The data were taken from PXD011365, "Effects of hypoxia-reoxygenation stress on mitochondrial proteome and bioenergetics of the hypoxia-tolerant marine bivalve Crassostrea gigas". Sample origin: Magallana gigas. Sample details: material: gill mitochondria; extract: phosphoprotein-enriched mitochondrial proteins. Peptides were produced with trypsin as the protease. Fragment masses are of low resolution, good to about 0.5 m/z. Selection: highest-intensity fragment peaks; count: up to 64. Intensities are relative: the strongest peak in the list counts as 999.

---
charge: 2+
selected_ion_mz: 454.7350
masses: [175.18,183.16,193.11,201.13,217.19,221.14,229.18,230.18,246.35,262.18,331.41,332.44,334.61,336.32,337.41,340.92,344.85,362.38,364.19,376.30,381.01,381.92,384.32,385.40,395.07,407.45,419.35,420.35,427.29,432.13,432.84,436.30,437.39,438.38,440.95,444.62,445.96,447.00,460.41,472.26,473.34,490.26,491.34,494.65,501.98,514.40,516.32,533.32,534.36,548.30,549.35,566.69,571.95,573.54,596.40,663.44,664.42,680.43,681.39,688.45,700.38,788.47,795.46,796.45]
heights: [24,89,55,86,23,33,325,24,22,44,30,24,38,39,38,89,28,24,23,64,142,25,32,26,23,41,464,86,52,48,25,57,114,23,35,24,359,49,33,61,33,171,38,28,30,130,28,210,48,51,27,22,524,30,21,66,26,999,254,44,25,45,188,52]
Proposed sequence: IDFNPFR (99%)
Molecular formula: C43H61N11O11
Calculated monoisotopic mass: 907.4552 Da
Precursor error: +0.3 ppm
Bonds covered: 5 of 6
Residues the ladder does not order: P5-F6
Assigned peaks:
- y1, 175.18
- a2, 201.13
- b2, 229.18
- y5++, 340.92
- b3, 376.30
- y3, 419.35
- y3 M+1, 420.35
- prec-H2O++, 445.96
- b4-H2O, 472.26
- b4, 490.26
- b4 M+1, 491.34
- y4-NH3, 516.32
- y4, 533.32
- y4 M+1, 534.36
- y5-NH3, 663.44
- y5-NH3 M+1, 664.42
- y5, 680.43
- y5 M+1, 681.39
- y6, 795.46
- y6 M+1, 796.45